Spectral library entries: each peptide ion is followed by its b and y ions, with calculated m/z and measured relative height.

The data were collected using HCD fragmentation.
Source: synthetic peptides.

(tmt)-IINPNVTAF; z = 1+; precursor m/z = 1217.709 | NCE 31
343.254 ... 49 b1+, 456.338 ... 47 b2+, 570.381 ... 100 b3+, 648.335 ... 12 y6+, 667.434 ... 9 b4+, 762.378 ... 3 y7+, 781.477 ... 48 b5+, 880.545 ... 43 b6+, 981.593 ... 27 b7+, 1052.630 ... 17 b8+

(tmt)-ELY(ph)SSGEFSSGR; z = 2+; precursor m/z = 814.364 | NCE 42
175.119 ... 46 y1+, 232.140 ... 20 y2+, 319.172 ... 20 y3+, 359.213 ... 100 b1+, 406.204 ... 21 y4+, 472.297 ... 43 b2+, 553.273 ... 42 y5+, 682.315 ... 5 y6+, 715.327 ... 24 b3+, 739.337 ... 12 y7+
802.359 ... 11 b4+, 826.369 ... 10 y8+, 889.391 ... 5 b5+, 913.401 ... 16 y9+, 946.412 ... 16 b6+, 1075.455 ... 24 b7+, 1156.431 ... 6 y10+, 1222.523 ... 2 b8+, 1269.515 ... 7 y11+, 1453.609 ... 5 b11+

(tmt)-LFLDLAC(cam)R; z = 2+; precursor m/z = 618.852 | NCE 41
175.119 ... 39 y1+, 335.150 ... 6 y2+, 343.254 ... 34 b1+, 406.187 ... 7 y3+, 490.323 ... 27 b2+, 519.271 ... 88 y4+, 603.407 ... 12 b3+, 634.298 ... 8 y5+, 718.434 ... 100 b4+, 747.382 ... 9 y6+
831.518 ... 20 b5+, 894.450 ... 21 y7+, 902.555 ... 11 b6+

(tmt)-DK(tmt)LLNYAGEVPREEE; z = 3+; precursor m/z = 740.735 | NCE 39
148.060 ... 8 y1+, 345.197 ... 48 b1+, 351.731 ... 43 b2++, 408.273 ... 58 b3++, 464.815 ... 40 b4++, 521.837 ... 100 b5++, 562.247 ... 3 y4+, 603.368 ... 35 b6++, 638.887 ... 24 b7++, 659.299 ... 38 y5+
667.398 ... 34 b8++, 702.455 ... 7 b2+, 731.919 ... 36 b9++, 758.368 ... 29 y6+, 781.453 ... 7 b10++, 815.539 ... 9 b3+, 887.411 ... 6 y7+, 928.623 ... 3 b4+, 938.504 ... 7 y14++, 944.432 ... 33 y8+
1015.469 ... 27 y9+, 1042.666 ... 8 b5+, 1178.532 ... 14 y10+, 1292.575 ... 15 y11+, 1405.659 ... 8 y12+, 1518.743 ... 2 y13+

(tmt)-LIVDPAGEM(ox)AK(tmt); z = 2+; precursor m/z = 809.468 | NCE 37
343.254 ... 65 b1+, 376.276 ... 18 y1+, 447.313 ... 14 y2+, 456.338 ... 51 b2+, 474.755 ... 1 y7++, 555.407 ... 22 b3+, 594.348 ... 3 y3+, 670.434 ... 100 b4+, 767.486 ... 2 b5+, 780.412 ... 3 y5+
838.524 ... 4 b6+, 851.449 ... 1 y6+, 895.545 ... 2 b7+, 948.502 ... 15 y7+, 1024.588 ... 4 b8+, 1063.529 ... 2 y8+, 1162.598 ... 2 y9+

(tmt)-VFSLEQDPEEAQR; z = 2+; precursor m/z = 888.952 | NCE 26
175.119 ... 7 y1+, 303.178 ... 1 y2+, 329.239 ... 19 b1+, 374.215 ... 8 y3+, 476.307 ... 9 b2+, 503.257 ... 7 y4+, 563.339 ... 6 b3+, 676.423 ... 6 b4+, 729.353 ... 100 y6+, 805.466 ... 8 b5+
844.380 ... 3 y7+, 933.524 ... 4 b6+, 972.438 ... 4 y8+, 1048.551 ... 56 b7+, 1101.481 ... 3 y9+, 1214.565 ... 2 y10+, 1274.647 ... 2 b9+, 1301.597 ... 4 y11+, 1403.689 ... 3 b10+, 1448.665 ... 8 y12+
1474.726 ... 1 b11+, 1602.785 ... 1 b12+

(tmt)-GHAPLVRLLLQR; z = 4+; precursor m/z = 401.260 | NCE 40
175.119 ... 47 y1+, 212.629 ... 53 b2++, 248.147 ... 3 b3++, 287.192 ... 78 b1+, 296.674 ... 2 b4++, 303.178 ... 8 y2+, 369.917 ... 1 y9+++, 396.259 ... 72 b9+++, 399.769 ... 2 y6++, 416.262 ... 14 y3+
424.251 ... 100 b2+, 449.303 ... 26 y7++, 480.801 ... 2 b7++, 495.288 ... 16 b3+, 505.845 ... 38 y8++, 529.346 ... 15 y4+, 537.343 ... 2 b8++, 554.372 ... 35 y9++, 589.890 ... 3 y10++, 642.430 ... 25 y5+

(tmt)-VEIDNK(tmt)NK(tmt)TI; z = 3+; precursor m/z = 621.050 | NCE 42
329.239 ... 72 b1+, 458.281 ... 95 b2+, 531.358 ... 11 y5++, 571.365 ... 26 b3+, 579.350 ... 8 b6++, 588.379 ... 91 y6++, 590.407 ... 24 y3+, 636.372 ... 15 b7++, 645.893 ... 18 y7++, 686.392 ... 100 b4+
702.435 ... 21 y8++, 704.450 ... 29 y4+, 766.956 ... 24 y9++, 800.435 ... 12 b5+, 1290.778 ... 4 y7+